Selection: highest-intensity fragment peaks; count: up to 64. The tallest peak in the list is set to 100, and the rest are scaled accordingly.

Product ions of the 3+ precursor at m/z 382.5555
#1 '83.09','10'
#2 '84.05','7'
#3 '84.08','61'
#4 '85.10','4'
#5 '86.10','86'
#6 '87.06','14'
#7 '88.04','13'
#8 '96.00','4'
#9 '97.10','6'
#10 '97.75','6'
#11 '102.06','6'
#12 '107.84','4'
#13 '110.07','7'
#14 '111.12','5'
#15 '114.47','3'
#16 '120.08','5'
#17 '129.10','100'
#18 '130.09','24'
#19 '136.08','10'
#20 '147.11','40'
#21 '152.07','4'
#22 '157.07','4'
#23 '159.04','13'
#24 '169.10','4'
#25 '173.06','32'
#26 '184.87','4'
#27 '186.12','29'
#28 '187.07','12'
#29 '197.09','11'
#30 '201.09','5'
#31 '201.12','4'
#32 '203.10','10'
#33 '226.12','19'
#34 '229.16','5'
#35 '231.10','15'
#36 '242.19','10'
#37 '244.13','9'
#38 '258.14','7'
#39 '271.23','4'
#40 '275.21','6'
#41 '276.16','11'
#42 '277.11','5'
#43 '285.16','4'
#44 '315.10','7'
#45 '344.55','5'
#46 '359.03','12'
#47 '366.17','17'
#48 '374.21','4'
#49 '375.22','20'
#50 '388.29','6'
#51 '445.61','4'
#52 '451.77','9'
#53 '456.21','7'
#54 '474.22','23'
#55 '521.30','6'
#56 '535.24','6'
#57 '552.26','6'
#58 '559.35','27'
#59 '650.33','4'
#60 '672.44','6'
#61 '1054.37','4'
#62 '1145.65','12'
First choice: DKTELGNLKK (99%)
Modified residues: none
Monoisotopic mass: 1144.6452 Da
Mass error: -0.5 ppm
Share of listed intensity explained: 57%
Cleavages seen: 6 of 9
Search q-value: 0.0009
Protein match: Alkaline phosphatase (SAMN05444388_104403, A0A1M5N3B6)
Position in protein: 213-222
Order not shown by the fragments: D1-K2, T3-E4, G6-N7
Fragment ions: 147.11 [y1], 275.21 [y2], 388.29 [y3], 559.35 [y5], 672.44 [y6], 451.77 [y8++], 244.13 [b2], 474.22 [b4], 129.10 [y1-H2O], 130.09 [y1-NH3], 226.12 [b2-H2O], 456.21 [b4-H2O], 88.04 [a1], 1145.65 [prec], 84.05 [immonium E-H2O], 84.08 [immonium K-NH3], 86.10 [immonium L/I], 87.06 [immonium N], 102.06 [immonium E]

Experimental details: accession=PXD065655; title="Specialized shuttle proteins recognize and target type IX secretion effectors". Sample organism: Flavobacterium johnsoniae. Sample details: strain: CJ1827 (streptomycin-resistant derivative of ATCC 17061); material: cell lysate; medium: Casitone Yeast Extract (CYE); extract: anti-GFP co-immunoprecipitation after DSSO cross-linking. The sample was digested using trypsin. Spectrometer: Q Exactive Plus. Peaks come from MaxQuant's processed lists, in which most multiply charged fragments are given as 1+.